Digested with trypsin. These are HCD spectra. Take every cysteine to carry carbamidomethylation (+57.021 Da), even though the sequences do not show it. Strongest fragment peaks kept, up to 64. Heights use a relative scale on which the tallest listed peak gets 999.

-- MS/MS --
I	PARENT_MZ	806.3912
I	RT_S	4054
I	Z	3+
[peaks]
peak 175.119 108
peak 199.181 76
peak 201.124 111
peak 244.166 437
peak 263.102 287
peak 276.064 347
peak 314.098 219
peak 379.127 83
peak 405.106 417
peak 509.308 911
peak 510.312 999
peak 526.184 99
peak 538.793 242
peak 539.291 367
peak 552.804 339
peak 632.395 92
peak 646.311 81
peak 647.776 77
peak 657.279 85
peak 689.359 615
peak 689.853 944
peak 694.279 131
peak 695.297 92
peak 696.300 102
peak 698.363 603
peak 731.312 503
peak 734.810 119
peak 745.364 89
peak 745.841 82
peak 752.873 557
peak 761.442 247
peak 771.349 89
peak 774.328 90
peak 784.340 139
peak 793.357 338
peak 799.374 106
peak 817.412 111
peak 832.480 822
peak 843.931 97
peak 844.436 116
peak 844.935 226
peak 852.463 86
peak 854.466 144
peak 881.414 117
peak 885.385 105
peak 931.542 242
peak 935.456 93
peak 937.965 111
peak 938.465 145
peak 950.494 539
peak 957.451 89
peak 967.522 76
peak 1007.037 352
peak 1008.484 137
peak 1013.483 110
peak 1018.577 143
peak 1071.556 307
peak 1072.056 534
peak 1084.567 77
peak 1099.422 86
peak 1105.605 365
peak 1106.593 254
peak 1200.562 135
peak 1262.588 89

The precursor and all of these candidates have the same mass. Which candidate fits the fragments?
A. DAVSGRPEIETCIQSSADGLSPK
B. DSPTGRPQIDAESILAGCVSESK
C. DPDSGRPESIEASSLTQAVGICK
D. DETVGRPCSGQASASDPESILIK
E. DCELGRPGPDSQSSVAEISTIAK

E
Count of matched b and y ions: 2 for A, 0 for B, 2 for C, 0 for D and 15 for E.

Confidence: 99%
Peak assignments: y2-NH3 = 201.124; b2 = 276.064; b3 = 405.106; y6 = 632.395; b12-H2O++ = 647.776; b6 = 731.312; b14-H2O++ = 734.810; y7 = 761.442; b15-H2O++ = 784.340; b15++ = 793.357; y8 = 832.480; y17++ = 843.931; y17++ iso1 = 844.436; y17++ iso2 = 844.935; b8 = 885.385; y9 = 931.542; y19++ = 950.494; y20++ = 1007.037; y10 = 1018.577; y21++ = 1071.556; y21++ iso1 = 1072.056; y11 = 1105.605